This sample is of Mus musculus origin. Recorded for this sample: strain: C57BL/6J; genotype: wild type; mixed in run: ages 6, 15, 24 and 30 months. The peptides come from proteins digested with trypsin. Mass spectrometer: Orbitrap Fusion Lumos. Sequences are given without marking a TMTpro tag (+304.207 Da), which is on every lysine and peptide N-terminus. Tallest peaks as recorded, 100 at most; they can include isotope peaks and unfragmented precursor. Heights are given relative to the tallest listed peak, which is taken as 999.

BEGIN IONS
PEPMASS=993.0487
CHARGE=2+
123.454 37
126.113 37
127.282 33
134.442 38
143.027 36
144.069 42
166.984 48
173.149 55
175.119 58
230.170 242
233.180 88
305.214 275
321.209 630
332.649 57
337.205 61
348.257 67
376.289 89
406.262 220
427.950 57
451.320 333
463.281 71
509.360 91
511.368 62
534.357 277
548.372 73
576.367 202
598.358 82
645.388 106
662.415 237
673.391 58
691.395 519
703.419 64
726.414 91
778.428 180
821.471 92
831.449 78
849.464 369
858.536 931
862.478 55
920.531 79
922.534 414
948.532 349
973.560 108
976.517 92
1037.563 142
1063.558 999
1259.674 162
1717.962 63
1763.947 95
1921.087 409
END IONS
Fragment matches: 305.214 [whole tag] | 406.262 [b1] | 451.320 [y1] | 463.281 [b2] | 534.357 [y2-CH4SO] | 548.372 [a3] | 576.367 [b3] | 598.358 [y2] | 662.415 [y3-CH4SO] | 691.395 [b4] | 726.414 [y3] | 778.428 [b5] | 821.471 [a6] | 831.449 [b6-H2O] | 849.464 [b6] | 858.536 [y5-CH4SO] | 920.531 [a7] | 922.534 [y5] | 948.532 [b7] | 973.560 [y6-CH4SO] | 1037.563 [y6] | 1063.558 [b8] | 1259.674 [b10]
Likeliest peptide: TGLDSAVDPVQM(+15.99)K - 99%
Molecular formula: C73[13C]14H147N17[15N]4O28S | Matched intensity: 69% | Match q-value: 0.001 | Protein match: ATP-dependent zinc metalloprotease YME1L1 (Yme1l1, O88967) | Observed mass: 1984.083 Da | Order not shown by the fragments: P9-V10